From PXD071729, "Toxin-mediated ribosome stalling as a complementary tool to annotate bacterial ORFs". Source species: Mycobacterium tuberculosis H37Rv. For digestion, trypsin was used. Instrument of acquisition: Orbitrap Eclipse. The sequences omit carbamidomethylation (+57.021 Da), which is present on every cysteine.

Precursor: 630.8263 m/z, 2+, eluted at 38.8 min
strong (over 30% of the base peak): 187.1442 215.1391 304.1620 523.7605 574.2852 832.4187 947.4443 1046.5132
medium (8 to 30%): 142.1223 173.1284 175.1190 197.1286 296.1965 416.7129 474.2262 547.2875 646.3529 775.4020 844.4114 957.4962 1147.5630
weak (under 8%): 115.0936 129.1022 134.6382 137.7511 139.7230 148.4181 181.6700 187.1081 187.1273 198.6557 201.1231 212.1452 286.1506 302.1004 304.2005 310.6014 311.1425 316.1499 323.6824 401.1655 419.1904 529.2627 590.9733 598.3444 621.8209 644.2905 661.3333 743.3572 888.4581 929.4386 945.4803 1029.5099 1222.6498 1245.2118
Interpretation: ITVDGEVKDER
Chance of being right: 99%
PTMs: none; Calculated mass: 1259.6357 Da; Share of listed intensity explained: 85%; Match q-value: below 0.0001; Measured neutral mass: 1259.638 Da; Residues whose order the peaks leave open: none
Peak annotations: 947.4443: y8; 304.1620: y2; 1046.5132: y9; 832.4187: y7; 523.7605: y9++; 574.2852: y10++; 187.1442: a2; 215.1391: b2; 474.2262: y8++; 646.3529: y5; 416.7129: y7++; 1147.5630: y10; 173.1284: TV-CO internal; 197.1286: b2-H2O; 547.2875: y4; 957.4962: b9; 175.1190: y1; 296.1965: b3-H2O; 775.4020: y6; 316.1499: TVD internal; 201.1231: TV internal; 419.1904: y3; 302.1004: DGE internal; 401.1655: VDGE internal; 621.8209: precursor-H2O++; 323.6824: y5++; 929.4386: y8-H2O; 286.1506: y2-H2O